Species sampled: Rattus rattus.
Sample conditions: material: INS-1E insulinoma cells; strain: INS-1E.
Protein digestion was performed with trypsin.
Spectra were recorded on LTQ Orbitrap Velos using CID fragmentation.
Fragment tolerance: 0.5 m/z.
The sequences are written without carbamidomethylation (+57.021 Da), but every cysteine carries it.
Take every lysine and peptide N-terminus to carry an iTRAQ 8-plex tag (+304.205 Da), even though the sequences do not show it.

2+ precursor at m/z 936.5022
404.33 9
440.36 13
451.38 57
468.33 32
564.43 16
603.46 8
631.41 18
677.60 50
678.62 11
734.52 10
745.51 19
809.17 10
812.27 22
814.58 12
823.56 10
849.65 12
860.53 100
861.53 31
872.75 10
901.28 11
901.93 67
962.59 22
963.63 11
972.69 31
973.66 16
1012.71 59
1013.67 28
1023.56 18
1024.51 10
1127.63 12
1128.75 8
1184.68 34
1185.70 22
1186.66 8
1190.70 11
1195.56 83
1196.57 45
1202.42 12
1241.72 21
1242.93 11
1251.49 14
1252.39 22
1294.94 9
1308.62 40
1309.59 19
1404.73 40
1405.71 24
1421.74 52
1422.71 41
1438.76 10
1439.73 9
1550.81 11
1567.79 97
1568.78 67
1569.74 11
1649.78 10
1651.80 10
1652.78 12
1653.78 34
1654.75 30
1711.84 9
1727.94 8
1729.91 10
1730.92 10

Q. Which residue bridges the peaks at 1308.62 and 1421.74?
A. The separation is 113.12, consistent with leucine or isoleucine (L/I) at residue mass 113.08.

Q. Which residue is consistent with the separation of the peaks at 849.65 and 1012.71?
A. The difference is 163.06, which corresponds to tyrosine (Y), residue mass 163.06.

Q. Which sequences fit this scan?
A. YYNDYGDIIK [99%]

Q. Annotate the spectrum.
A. 440.36 a1, 451.38 y1, 468.33 b1, 564.43 y2, 603.46 a2, 631.41 b2, 677.60 y3, 678.62 y3 iso1, 745.51 b3, 849.65 y5, 860.53 b4, 861.53 b4 iso1, 1012.71 y6, 1013.67 y6 iso1, 1023.56 b5, 1024.51 b5 iso1, 1127.63 y7, 1128.75 y7 iso1, 1195.56 b7, 1196.57 b7 iso1, 1241.72 y8, 1308.62 b8, 1309.59 b8 iso1, 1404.73 y9, 1405.71 y9 iso1, 1421.74 b9, 1422.71 b9 iso1

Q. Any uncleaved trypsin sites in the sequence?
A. Zero missed sites.

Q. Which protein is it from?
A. Cohesin subunit SA (Stag2, A0A0G2K4D9, Rattus norvegicus), residues 892 to 901 (shared; other genes: 2).

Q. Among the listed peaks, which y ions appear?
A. y1, y2, y3, y5, y6, y7, y8 and y9.

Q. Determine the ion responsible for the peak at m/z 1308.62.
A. Assignment for m/z 1308.62: b8, i.e. the first 8 residues (YYNDYGDI), charge 1+.